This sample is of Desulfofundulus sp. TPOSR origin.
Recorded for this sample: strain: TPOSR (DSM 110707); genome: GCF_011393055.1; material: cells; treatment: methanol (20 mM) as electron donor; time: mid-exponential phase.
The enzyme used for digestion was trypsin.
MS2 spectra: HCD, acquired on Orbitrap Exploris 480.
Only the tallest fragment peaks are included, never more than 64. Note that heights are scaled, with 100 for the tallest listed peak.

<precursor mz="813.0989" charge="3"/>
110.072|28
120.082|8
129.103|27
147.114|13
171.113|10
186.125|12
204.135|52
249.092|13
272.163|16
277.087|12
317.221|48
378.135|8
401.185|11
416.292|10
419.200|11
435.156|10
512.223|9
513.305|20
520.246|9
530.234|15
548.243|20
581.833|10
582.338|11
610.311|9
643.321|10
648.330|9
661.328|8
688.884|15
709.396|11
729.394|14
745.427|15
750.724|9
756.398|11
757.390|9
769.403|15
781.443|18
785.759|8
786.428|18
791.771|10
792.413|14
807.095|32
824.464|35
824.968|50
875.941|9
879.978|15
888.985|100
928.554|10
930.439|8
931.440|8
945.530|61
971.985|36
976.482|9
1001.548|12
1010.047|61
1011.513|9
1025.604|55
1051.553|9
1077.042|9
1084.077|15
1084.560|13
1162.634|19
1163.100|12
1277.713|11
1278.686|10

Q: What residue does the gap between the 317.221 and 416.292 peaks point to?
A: The step is 99.071; valine (V) has residue mass 99.068 and matches it.

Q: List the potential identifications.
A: LGTM[+15.9949]EIESALVDHPAVAEAAVIGK
Estimated probability: 0.99
Other possibilities: none found

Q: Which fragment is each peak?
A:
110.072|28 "imm(H)"
120.082|8 "unknown"
129.103|27 "y1-H2O"
147.114|13 "y1"
171.113|10 "b2"
186.125|12 "y2-H2O"
204.135|52 "y2"
249.092|13 "internal TM[+15.9949]"
272.163|16 "b3"
277.087|12 "internal M[+15.9949]E"
317.221|48 "y3"
378.135|8 "internal TM[+15.9949]E"
401.185|11 "b4-H2O"
416.292|10 "y4"
419.200|11 "b4"
435.156|10 "internal GTM[+15.9949]E"
512.223|9 "unknown"
513.305|20 "y11^2+"
520.246|9 "a5"
530.234|15 "b5-H2O"
548.243|20 "b5"
581.833|10 "y12^2+"
582.338|11 "y12^2+ 13C"
610.311|9 "unknown"
643.321|10 "b6-H2O"
648.330|9 "unknown"
661.328|8 "b6"
688.884|15 "y14^2+"
709.396|11 "unknown"
729.394|14 "unknown"
745.427|15 "y15^2+"
750.724|9 "unknown"
756.398|11 "y22^3+"
757.390|9 "unknown"
769.403|15 "unknown"
781.443|18 "unknown"
785.759|8 "unknown"
786.428|18 "unknown"
791.771|10 "prec-CH4SO^3+"
792.413|14 "unknown"
807.095|32 "prec-H2O^3+"
824.464|35 "y17^2+"
824.968|50 "y17^2+ 13C"
875.941|9 "b17^2+"
879.978|15 "y18-H2O^2+"
888.985|100 "y18^2+"
928.554|10 "y10"
930.439|8 "b9-H2O"
931.440|8 "b9-H2O 13C"
945.530|61 "y19^2+"
971.985|36 "unknown"
976.482|9 "unknown"
1001.548|12 "y20-NH3^2+"
1010.047|61 "y20^2+"
1011.513|9 "b20^2+"
1025.604|55 "y11"
1051.553|9 "unknown"
1077.042|9 "unknown"
1084.077|15 "unknown"
1084.560|13 "unknown"
1162.634|19 "unknown"
1163.100|12 "unknown"
1277.713|11 "y13"
1278.686|10 "unknown"